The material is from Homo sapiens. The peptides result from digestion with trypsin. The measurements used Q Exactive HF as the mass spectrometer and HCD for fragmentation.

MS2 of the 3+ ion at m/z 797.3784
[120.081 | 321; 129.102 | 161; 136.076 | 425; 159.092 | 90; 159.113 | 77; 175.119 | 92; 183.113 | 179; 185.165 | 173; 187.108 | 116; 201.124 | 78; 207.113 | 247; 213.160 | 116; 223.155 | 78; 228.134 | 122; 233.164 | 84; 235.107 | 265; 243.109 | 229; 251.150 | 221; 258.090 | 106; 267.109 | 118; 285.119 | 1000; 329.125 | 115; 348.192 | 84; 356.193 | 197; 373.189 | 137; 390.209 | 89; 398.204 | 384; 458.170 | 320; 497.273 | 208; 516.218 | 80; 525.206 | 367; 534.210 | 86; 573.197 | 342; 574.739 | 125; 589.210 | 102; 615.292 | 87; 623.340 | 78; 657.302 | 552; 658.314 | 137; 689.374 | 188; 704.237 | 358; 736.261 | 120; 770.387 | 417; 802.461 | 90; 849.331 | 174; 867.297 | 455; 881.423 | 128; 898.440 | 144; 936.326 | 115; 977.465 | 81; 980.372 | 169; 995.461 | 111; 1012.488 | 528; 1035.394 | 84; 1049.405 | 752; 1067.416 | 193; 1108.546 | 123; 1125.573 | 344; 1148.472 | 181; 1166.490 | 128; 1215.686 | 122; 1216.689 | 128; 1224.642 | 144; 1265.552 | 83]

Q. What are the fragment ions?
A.
285.119  y2 +HE
398.204  y3 +L
497.273  y4 +V
657.302  y5 +C(+57.02)
770.387  y6 +L
898.440  y7 +Q
1012.488  y8 +N
1125.573  y9 +L
1224.642  y10 +V
589.210  b5
704.237  b6 +D
867.297  b7 +Y
1067.416  b9 +LS
1166.490  b10 +V
1265.552  b11 +V
267.109  y2-H2O
881.423  y7-NH3
995.461  y8-NH3
1108.546  y9-NH3
1049.405  b9-H2O
1148.472  b10-H2O
159.113  int SV-CO
183.113  int LS-H2O
185.165  int VL-CO
187.108  int SV
201.124  int LS
213.160  int VL
223.155  int LH-CO
228.134  int LN
243.109  int NQ
251.150  int LH
258.090  int PC(+57.02)
329.125  int PC(+57.02)A
356.193  int LNQ
373.189  int LC(+57.02)V
458.170  int PC(+57.02)AE
573.197  int PC(+57.02)AED
736.261  int PC(+57.02)AEDY
136.076  imm Y

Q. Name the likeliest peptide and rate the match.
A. MPC(+57.02)AEDYLSVVLNQLC(+57.02)VLHE (0.99)

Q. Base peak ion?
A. Assignment for m/z 285.119: y2, i.e. the last 2 residues (HE), charge 1+.